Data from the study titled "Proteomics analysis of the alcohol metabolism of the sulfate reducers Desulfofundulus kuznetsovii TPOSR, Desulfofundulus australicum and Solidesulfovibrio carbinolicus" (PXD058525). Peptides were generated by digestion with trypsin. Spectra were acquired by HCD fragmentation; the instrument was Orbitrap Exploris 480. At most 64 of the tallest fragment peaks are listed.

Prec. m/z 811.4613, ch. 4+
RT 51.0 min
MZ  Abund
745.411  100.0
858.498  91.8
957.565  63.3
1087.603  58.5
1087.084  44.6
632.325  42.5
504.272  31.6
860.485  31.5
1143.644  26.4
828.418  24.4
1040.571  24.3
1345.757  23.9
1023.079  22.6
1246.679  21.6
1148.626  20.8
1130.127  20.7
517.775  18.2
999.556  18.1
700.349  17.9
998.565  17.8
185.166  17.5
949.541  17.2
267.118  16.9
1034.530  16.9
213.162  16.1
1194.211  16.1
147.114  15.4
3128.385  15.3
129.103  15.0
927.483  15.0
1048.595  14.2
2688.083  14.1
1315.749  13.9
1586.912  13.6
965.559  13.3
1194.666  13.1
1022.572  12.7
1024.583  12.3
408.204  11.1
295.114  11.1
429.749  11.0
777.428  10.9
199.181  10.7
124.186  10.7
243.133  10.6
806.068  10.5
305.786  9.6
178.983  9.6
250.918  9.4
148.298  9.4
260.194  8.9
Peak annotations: 147.11 y1, 260.19 y2, 504.27 y4, 632.33 y5, 745.41 y6, 858.50 y7, 429.75 y7²⁺, 957.57 y8, 949.54 y16²⁺, 1048.60 y18²⁺, 860.49 y22³⁺, 295.11 b2, 777.43 b6, 1034.53 b8, 517.78 b8²⁺, 1246.68 b10, 1345.76 b11, 1586.91 b13, 1022.57 b17²⁺, 1087.08 b18²⁺, 1143.64 b19²⁺, 129.10 y1-H2O, 267.12 a2, 185.17 int(LV-CO), 213.16 int(LV), 243.13 int(IE), 1023.08 b17²⁺ 13C
Top candidate: MYLKQIEQLVVLQKVDDEIVLLQDELK (99%)
Theoretical neutral mass: 3241.7884 Da | Precursor mass error: +8.5 ppm | Bond coverage: 17 of 26 | Protein: Uncharacterized protein (C3Y92_08095, A0A4V0YQR2) | Position in protein: 1-27